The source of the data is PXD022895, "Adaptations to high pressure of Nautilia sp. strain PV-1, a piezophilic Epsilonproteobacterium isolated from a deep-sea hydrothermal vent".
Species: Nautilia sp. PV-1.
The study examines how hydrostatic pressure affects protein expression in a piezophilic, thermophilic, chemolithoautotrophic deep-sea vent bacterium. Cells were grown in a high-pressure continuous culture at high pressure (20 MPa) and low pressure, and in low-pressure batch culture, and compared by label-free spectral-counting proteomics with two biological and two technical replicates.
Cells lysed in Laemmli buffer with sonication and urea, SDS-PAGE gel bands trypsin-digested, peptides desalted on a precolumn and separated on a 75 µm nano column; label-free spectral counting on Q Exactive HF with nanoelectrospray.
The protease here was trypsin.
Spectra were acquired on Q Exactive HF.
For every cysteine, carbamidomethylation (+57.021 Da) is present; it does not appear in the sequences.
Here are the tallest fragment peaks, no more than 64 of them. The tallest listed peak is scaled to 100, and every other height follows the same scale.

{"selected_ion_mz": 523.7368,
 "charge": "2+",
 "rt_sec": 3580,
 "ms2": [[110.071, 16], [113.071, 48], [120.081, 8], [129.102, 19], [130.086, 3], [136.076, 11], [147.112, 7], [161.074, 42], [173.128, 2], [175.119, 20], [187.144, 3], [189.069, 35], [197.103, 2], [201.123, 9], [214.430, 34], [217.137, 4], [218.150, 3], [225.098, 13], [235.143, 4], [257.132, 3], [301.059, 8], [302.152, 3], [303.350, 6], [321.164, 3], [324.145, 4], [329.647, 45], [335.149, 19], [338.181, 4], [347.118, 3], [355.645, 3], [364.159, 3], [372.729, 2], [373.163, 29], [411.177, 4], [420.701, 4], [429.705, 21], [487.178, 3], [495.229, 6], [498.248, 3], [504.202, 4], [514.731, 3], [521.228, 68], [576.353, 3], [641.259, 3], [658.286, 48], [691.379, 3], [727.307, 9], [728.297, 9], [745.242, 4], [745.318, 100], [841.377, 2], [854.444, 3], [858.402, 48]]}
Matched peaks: 175.119 = y(1) +R, 335.149 = y(2) +C, 521.228 = y(3) +W, 658.286 = y(4) +H, 329.647 = y(4)++, 745.318 = y(5) +S, 373.163 = y(5)++, 858.402 = y(6) +L, 429.705 = y(6)++, 495.229 = y(7)++ +M, 189.069 = b(2) +GM, 302.152 = b(3) +L, 504.202 = y(3)-NH3, 641.259 = y(4)-NH3, 727.307 = y(5)-H2O, 728.297 = y(5)-NH3, 364.159 = y(5)-H2O++, 841.377 = y(6)-NH3, 420.701 = y(6)-H2O++, 161.074 = a(2), 514.731 = prec-H2O++, 173.128 = int LS-CO, 197.103 = int SH-CO, 201.123 = int LS, 225.098 = int SH, 324.145 = int HW, 338.181 = int LSH, 347.118 = int WC, 411.177 = int SHW, 110.071 = H immonium
Suggested sequence: GMLSHWCR (confidence 99%)
PTMs: only the fixed ones | Theoretical neutral mass: 1045.4586 Da | Mass error: +0.4 ppm | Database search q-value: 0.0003 | Order not shown by the fragments: none